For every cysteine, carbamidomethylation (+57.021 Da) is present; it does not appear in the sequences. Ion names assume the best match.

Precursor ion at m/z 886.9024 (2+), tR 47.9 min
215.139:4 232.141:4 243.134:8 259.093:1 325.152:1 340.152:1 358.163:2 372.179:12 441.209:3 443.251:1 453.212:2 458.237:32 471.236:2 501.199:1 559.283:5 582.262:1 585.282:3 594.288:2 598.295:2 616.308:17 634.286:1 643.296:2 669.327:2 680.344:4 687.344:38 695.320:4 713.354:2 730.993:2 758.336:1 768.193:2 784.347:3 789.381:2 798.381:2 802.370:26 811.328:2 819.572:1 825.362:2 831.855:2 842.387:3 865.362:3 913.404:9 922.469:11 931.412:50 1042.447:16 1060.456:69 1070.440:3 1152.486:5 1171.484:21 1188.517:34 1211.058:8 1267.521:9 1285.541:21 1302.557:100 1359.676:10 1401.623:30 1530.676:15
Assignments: 232.141 (y(2) +GR); 458.237 (y(4) +PE); 559.283 (y(5) +T); 616.308 (y(6) +G); 687.344 (y(7) +A); 802.370 (y(8) +D); 931.412 (y(9) +E); 1060.456 (y(10) +E); 1188.517 (y(11) +Q); 1302.557 (y(12) +N); 1401.623 (y(13) +V); 1530.676 (y(14) +E); 243.134 (b(2) +LE); 372.179 (b(3) +E); 585.282 (b(5) +VN); 713.354 (b(6) +Q); 842.387 (b(7) +E); 441.209 (y(4)-NH3); 598.295 (y(6)-H2O); 669.327 (y(7)-H2O); 913.404 (y(9)-H2O); 1042.447 (y(10)-H2O); 1171.484 (y(11)-NH3); 1285.541 (y(12)-NH3); 825.362 (b(7)-NH3); 215.139 (a(2)); 259.093 (int EE); 340.152 (int EEV-H2O); 358.163 (int EEV); 501.199 (int NQEE)
Call: LEEVNQEEDAGTPEGR (99%)
Mods: none
Formula: C71H113N21O32
Theoretical neutral mass: 1771.7861 Da
Precursor error: +2.4 ppm
Bond coverage: 12 of 15
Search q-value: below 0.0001
Source protein: NAC domain-containing protein (BN1205_043715, A0A125YY49)
Order not fixed by the main ion series: L1-E2, P13-E14, G15-R16

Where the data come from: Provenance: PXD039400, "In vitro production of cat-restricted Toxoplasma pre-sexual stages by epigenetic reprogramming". The study covers Homo sapiens and Toxoplasma gondii RH. Sample conditions: strain: RH AP2XII-1 mAID / AP2XI-2 mAID; material: infected human foreskin fibroblast cells; genotype: AP2XII-1 and AP2XI-2 conditional double knockdown (auxin-inducible degron); treatment: indole-3-acetic acid (AP2 depletion); time: 48 h; medium: DMEM with 10% fetal bovine serum. The proteins were cleaved with trypsin. Analysis was carried out on Q Exactive HF.